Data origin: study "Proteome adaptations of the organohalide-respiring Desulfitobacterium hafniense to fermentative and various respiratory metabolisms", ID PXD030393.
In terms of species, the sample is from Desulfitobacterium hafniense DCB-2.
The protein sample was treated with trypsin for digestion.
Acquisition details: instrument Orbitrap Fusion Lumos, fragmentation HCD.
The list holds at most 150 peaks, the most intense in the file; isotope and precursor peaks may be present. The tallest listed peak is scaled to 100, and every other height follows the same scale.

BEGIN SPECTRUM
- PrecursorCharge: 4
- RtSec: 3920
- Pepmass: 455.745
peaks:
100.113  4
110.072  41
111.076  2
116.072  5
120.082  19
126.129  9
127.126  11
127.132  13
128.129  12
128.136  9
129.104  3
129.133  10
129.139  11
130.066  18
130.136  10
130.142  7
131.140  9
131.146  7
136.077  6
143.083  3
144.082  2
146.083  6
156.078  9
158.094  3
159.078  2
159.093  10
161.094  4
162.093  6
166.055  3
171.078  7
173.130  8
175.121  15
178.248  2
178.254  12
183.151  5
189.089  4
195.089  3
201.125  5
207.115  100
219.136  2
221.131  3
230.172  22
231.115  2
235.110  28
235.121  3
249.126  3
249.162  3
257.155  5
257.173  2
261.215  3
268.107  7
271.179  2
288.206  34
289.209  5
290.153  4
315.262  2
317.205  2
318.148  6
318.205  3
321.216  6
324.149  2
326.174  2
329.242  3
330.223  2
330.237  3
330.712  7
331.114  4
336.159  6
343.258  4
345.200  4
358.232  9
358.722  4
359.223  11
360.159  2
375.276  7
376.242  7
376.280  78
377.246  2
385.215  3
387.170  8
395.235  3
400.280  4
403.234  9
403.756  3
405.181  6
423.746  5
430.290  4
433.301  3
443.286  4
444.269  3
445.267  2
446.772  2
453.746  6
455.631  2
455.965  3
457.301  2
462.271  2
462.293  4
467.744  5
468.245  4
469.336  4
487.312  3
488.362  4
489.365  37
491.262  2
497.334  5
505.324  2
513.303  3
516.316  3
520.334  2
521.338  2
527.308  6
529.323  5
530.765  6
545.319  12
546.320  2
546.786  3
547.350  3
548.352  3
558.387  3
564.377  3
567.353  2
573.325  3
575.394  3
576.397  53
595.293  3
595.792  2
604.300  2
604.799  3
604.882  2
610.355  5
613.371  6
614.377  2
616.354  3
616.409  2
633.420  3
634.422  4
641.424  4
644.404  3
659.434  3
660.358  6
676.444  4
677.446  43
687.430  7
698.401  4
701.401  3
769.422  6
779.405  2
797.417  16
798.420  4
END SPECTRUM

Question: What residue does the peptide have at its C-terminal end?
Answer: That is arginine (R).

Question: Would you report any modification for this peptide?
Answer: Yes, it has a TMT 6/10/11-plex tag on the N-terminus.

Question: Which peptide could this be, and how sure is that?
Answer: {"[+229.1629]-QSQSHHWSPIDIR": "99%"}

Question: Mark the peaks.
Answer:
m/z 110.072: imm H
m/z 111.076: imm H+i
m/z 126.129: reporter ion
m/z 127.126: reporter ion
m/z 127.132: reporter ion
m/z 128.129: reporter ion
m/z 128.136: reporter ion
m/z 129.133: reporter ion
m/z 129.139: reporter ion
m/z 130.136: reporter ion
m/z 130.142: reporter ion
m/z 131.140: reporter ion
m/z 131.146: reporter ion
m/z 158.094: y1-NH3
m/z 159.093: imm W
m/z 175.121: y1
m/z 230.172: tag ion
m/z 271.179: y2-NH3
m/z 288.206: y2
m/z 289.209: y2+i
m/z 330.237: a1
m/z 358.232: b1
m/z 403.234: y3
m/z 467.744: b6^2
m/z 468.245: b6^2+i
m/z 516.316: y4
m/z 573.325: b3
m/z 595.293: b8-H2O^2
m/z 595.792: b8-H2O^2+i
m/z 604.300: b8^2
m/z 604.799: b8^2+i
m/z 613.371: y5
m/z 614.377: y5+i
m/z 660.358: b4
m/z 769.422: a5
m/z 779.405: b5-H2O
m/z 797.417: b5
m/z 798.420: b5+i